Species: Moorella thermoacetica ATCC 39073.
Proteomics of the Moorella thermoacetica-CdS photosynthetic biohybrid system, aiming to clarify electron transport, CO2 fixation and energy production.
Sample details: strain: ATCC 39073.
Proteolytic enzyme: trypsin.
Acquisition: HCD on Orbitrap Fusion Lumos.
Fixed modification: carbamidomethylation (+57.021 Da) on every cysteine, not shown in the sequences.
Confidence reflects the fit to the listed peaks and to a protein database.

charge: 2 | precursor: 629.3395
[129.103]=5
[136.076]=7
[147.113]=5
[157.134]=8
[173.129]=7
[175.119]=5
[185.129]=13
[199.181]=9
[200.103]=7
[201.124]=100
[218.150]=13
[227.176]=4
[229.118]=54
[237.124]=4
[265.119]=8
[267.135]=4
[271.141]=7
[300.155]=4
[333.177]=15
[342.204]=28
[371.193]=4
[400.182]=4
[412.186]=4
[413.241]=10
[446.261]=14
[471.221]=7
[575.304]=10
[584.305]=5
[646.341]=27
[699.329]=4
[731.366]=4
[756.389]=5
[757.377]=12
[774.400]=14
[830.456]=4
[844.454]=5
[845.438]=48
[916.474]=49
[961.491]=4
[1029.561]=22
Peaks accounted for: y1 at 147.113; y2 at 218.150; y3 at 333.177; y4 at 446.261; y5 at 575.304; y6 at 646.341; y7 at 774.400; y8 at 845.438; y9 at 916.474; y10 at 1029.561; b2 at 229.118; b3 at 342.204; b4 at 413.241; y1-H2O at 129.103; y7-H2O at 756.389; y7-NH3 at 757.377; a2 at 201.124; internal-LA-CO at 157.134; internal-LA at 185.129; internal-IL-CO at 199.181; internal-AQ at 200.103; internal-IL at 227.176; internal-AAQ at 271.141; internal-IDA at 300.155; internal-AQAE at 400.182
Leading candidate: DILAAQAEIDAK, probability 99%
Modifications: none
Monoisotopic mass: 1256.6612 Da
Precursor error: +2.6 ppm
Share of listed intensity explained: 87%
Bonds covered: 10 of 11
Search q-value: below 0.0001
Protein match: Citrate lyase (Moth_0400, Q2RLF5)
Protein positions: 280-291
Taxon: Moorella thermoacetica
Precursor neutral mass: 1256.664 Da
Order not fixed by the main ion series: D1-I2